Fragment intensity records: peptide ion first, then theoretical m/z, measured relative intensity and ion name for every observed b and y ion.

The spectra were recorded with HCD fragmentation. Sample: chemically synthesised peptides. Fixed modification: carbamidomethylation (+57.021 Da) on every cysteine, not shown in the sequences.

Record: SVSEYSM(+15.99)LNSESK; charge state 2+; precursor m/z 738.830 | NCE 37
147.113 130 y1
187.108 999 b2
234.145 470 y2
274.140 250 b3
363.187 110 y3
403.182 60 b4
412.695 10 y7^2
450.219 440 y4
456.211 20 y8^2
537.742 30 y9^2
564.262 579 y5
677.346 490 y6
824.382 160 y7
911.414 480 y8
1074.477 250 y9
1203.520 40 y10
1290.552 120 y11

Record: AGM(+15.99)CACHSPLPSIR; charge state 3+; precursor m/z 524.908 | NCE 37
129.066 80 b2
175.119 230 y1
236.648 110 y4^2
276.101 70 b3
288.203 40 y2
375.235 90 y3
453.761 60 y8^2
472.288 999 y4
507.169 10 b5
533.777 30 y9^2
569.295 10 y10^2
585.372 90 y5
649.311 140 y11^2
682.425 889 y6
769.457 410 y7
891.291 10 b8
906.516 140 y8
1066.546 70 y9
1137.583 20 y10

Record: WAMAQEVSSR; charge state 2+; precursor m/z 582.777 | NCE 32
175.119 70 y1
258.124 689 b2
262.151 40 y2
349.183 160 y3
353.180 20 y6^2
389.164 140 b3
448.251 200 y4
454.219 20 y8^2
460.201 70 b4
577.294 330 y5
705.353 420 y6
776.390 709 y7
907.430 999 y8
978.467 480 y9

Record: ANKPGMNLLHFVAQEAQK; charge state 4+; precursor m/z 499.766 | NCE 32
147.113 320 y1
186.087 150 b2
275.171 160 y2
314.182 30 b3
346.208 390 y3
408.550 40 b11^3
460.745 20 y8^2
468.257 70 b5
475.251 519 y4
529.275 380 y9^2
538.787 260 b10^2
561.628 150 y15^3
585.817 140 y10^2
603.310 240 y5
604.326 400 y16^3
612.321 230 b11^2
642.359 180 y11^2
661.856 160 b12^2
674.347 539 y6
697.374 250 b13^2
699.380 200 y12^2
713.340 90 b7
761.403 90 b14^2
764.901 30 y13^2
773.415 350 y7
793.411 160 y14^2
825.925 70 b15^2
826.424 100 b8
841.938 999 y15^2
920.484 400 y8
939.508 50 b9
1057.542 160 y9
1170.627 40 y10

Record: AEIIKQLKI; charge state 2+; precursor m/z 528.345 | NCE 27
201.087 999 b2
260.197 222 y2
314.171 611 b3
373.281 55 y3
427.255 166 b4
428.305 611 y7^2
462.797 111 b8^2
492.826 222 y8^2
501.340 111 y4
629.434 500 y5
683.409 166 b6
742.519 611 y6
796.493 500 b7
855.603 444 y7
924.588 55 b8

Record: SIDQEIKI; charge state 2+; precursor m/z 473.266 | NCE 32
132.102 178 y1
201.123 678 b2
260.197 785 y2
316.150 71 b3
373.281 250 y3
502.324 107 y4
573.251 107 b5
630.382 178 y5
745.409 999 y6

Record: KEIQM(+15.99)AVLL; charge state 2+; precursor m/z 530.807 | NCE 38
132.102 517 y1
245.186 564 y2
250.147 259 b4^2
258.145 153 b2
323.665 999 b5^2
359.184 94 b6^2
371.229 141 b3
499.287 635 b4
646.323 458 b5
717.360 787 b6
816.428 435 b7
929.512 82 b8

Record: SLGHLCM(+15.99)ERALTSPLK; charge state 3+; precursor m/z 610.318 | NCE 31
147.113 809 y1
201.123 380 b2
357.250 285 y3
395.204 238 b4
508.288 190 b5
642.813 143 b11^2
661.334 476 y11^2
693.337 285 b12^2
717.876 714 y12^2
736.853 666 b13^2
785.379 143 b14^2
786.405 238 y13^2
814.916 999 y14^2
841.921 333 b15^2

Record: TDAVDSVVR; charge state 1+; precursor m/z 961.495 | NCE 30
175.119 320 y1
274.187 50 y2
288.119 120 b3
387.187 60 b4
460.288 919 y4
502.214 40 b5
589.246 70 b6
688.315 40 b7
745.420 999 y7